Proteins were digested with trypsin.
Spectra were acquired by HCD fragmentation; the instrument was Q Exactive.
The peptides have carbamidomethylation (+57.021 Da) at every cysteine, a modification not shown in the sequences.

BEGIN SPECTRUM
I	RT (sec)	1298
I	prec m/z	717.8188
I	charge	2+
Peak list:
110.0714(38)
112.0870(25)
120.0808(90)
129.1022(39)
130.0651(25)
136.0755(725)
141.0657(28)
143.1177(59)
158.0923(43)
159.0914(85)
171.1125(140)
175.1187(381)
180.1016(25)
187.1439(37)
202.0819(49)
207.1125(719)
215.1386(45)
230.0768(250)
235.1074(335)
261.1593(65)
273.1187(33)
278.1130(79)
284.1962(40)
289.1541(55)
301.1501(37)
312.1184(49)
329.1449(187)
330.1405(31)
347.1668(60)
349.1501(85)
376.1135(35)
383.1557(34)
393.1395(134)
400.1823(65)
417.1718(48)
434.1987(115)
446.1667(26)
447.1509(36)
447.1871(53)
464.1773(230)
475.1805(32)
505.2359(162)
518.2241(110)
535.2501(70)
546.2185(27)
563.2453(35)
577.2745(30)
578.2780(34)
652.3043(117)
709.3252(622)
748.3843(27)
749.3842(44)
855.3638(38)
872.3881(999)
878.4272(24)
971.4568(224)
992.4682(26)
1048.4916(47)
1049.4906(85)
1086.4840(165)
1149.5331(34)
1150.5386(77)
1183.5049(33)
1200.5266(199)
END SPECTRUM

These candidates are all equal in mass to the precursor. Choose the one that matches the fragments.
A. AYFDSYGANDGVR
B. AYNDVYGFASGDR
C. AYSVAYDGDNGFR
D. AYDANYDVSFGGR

B
Matching the b and y ions to the spectrum gives 3 for A, 14 for B, 3 for C and 3 for D.

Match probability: 99%
Fragment matches:
m/z 112.0870: immonium R-NH3
m/z 120.0808: immonium F
m/z 136.0755: immonium Y
m/z 158.0923: y1-NH3
m/z 175.1187: y1
m/z 202.0819: ND-CO internal
m/z 207.1125: a2
m/z 230.0768: ND internal
m/z 235.1074: b2
m/z 273.1187: y2-NH3
m/z 278.1130: YN internal
m/z 329.1449: NDV internal
m/z 330.1405: y3-NH3
m/z 347.1668: y3
m/z 349.1501: b3
m/z 393.1395: YND internal
m/z 417.1718: y4-NH3
m/z 434.1987: y4
m/z 446.1667: b4-H2O
m/z 447.1509: b4-NH3
m/z 464.1773: b4
m/z 505.2359: y5
m/z 535.2501: a5
m/z 546.2185: b5-NH3
m/z 563.2453: b5
m/z 652.3043: y6
m/z 709.3252: y7
m/z 855.3638: y8-NH3
m/z 872.3881: y8
m/z 971.4568: y9
m/z 1086.4840: y10
m/z 1183.5049: y11-NH3
m/z 1200.5266: y11